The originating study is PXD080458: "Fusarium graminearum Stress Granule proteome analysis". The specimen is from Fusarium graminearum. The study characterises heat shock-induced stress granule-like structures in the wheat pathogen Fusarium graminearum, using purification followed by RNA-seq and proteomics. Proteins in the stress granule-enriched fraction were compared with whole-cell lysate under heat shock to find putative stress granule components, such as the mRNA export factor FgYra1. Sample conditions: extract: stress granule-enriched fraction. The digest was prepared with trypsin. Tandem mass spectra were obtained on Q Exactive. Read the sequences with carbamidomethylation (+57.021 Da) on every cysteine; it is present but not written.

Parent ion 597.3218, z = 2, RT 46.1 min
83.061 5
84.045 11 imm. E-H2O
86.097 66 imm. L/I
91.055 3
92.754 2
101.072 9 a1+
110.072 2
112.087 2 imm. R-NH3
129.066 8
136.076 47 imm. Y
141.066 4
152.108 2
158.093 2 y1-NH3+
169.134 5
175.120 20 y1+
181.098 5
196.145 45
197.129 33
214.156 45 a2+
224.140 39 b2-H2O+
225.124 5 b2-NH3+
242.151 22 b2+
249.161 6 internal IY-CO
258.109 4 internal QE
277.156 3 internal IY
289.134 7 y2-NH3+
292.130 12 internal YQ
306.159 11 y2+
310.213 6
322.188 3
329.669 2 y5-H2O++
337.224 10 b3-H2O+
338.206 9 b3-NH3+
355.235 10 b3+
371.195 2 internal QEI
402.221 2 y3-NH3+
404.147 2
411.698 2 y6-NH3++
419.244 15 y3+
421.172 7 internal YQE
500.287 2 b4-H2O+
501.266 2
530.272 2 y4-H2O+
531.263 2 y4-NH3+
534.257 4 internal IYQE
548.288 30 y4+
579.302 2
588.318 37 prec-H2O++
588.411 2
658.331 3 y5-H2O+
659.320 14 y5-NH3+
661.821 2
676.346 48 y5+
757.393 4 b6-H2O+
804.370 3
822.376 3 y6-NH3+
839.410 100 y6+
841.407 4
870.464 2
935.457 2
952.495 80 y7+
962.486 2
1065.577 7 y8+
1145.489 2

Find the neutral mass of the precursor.
Applying (m/z − 1.00728) × 2 yields 1192.629 Da.

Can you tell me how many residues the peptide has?
It contains 9 residues.

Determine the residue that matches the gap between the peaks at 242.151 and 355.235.
Subtraction gives 113.084, which matches the residue mass of leucine or isoleucine (L/I) (113.084).

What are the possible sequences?
- QLIYQEIMR | near certain, 99%

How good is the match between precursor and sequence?
The calculated m/z is 597.3210, so the error is +1.4 ppm.

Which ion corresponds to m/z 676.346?
m/z 676.346 is y5+: the last 5 residues (QEIMR), charge 1+.

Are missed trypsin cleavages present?
None.

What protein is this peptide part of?
Mitogen-activated protein kinase (FUG_LOCUS356385, A0A2H3G2N0, Gibberella zeae), residues 347 to 355.